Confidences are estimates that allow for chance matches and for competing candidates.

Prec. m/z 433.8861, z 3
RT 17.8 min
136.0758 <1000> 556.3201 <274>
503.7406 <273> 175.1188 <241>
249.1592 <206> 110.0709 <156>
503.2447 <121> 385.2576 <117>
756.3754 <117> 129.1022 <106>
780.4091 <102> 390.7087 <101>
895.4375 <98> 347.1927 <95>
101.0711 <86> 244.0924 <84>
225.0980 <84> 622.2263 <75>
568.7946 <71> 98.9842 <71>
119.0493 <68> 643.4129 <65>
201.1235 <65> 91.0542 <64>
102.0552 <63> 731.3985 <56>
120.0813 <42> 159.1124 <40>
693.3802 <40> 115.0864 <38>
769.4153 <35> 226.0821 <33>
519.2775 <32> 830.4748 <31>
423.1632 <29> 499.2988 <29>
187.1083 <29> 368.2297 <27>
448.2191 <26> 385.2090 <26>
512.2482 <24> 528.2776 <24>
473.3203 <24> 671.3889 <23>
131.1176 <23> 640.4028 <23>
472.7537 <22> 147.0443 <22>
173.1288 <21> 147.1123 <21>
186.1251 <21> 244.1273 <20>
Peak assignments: 101.0711 (Imm-Q), 110.0709 (Imm-H), 136.0758 (Imm-Y), 175.1188 (y1), 225.0980 (int SH), 244.0924 (int QD), 249.1592 (a2), 347.1927 (y6++), 368.2297 (y3-NH3), 385.2576 (y3), 390.7087 (y7++), 448.2191 (y8++), 499.2988 (y4), 503.2447 (y9-H2O++), 503.7406 (y9-NH3++), 512.2482 (y9++), 556.3201 (y5), 568.7946 (y10++), 693.3802 (y6), 780.4091 (y7), 895.4375 (y8)
Candidate sequences: {"YLQDSHGNPLR": "near certain, 99%"}
Modifications: none; Molecular formula: C56H86N18O18; Calculated monoisotopic mass: 1298.6367 Da; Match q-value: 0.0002; Source protein: Fibronectin type III domain-containing protein 1 (FNDC1, Q4ZHG4); Taxon: Homo sapiens; Observed mass: 1298.636 Da; Order not fixed by the main ion series: P9-L10

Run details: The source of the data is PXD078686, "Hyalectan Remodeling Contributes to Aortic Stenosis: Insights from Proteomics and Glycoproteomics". Source organism: Homo sapiens. The sample: material: aortic valve leaflet; extract: 4 M guanidine hydrochloride extract (core matrisome), deglycosylated. Digestion was done with trypsin. MS2 spectra: HCD, acquired on Q Exactive HF.